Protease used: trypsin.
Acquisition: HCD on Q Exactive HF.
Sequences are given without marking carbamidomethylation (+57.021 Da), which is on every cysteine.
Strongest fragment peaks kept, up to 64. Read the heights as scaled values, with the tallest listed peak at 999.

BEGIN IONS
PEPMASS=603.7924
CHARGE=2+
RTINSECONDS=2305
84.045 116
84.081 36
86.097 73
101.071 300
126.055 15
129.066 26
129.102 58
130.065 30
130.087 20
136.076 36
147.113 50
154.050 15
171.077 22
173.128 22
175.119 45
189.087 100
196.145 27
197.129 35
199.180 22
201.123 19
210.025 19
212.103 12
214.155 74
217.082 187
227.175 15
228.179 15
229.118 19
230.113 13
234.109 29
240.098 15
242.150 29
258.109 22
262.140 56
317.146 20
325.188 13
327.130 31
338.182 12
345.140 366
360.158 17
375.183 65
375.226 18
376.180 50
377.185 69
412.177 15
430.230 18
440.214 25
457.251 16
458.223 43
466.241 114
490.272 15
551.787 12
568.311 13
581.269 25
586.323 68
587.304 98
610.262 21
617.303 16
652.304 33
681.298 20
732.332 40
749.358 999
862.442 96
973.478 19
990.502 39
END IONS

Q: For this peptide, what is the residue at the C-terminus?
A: That is arginine (R).

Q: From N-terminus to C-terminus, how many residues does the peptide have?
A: The peptide is 10 residues long.

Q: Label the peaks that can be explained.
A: 84.045 = Imm-E-H2O, 86.097 = Imm-L/I, 101.071 = Imm-Q, 136.076 = Imm-Y, 175.119 = y1, 189.087 = a2, 214.155 = internal QI-CO, 217.082 = b2, 230.113 = internal EQ-CO, 240.098 = internal EQ-H2O, 242.150 = internal QI, 258.109 = internal EQ, 317.146 = a3, 327.130 = b3-H2O, 338.182 = y2, 345.140 = b3, 375.183 = y6^2, 430.230 = a4, 440.214 = b4-H2O, 458.223 = b4, 466.241 = y3, 581.269 = y4, 652.304 = y5, 732.332 = y6-NH3, 749.358 = y6, 862.442 = y7, 973.478 = y8-NH3, 990.502 = y8

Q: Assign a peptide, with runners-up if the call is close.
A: SEQIPADQYR 0.99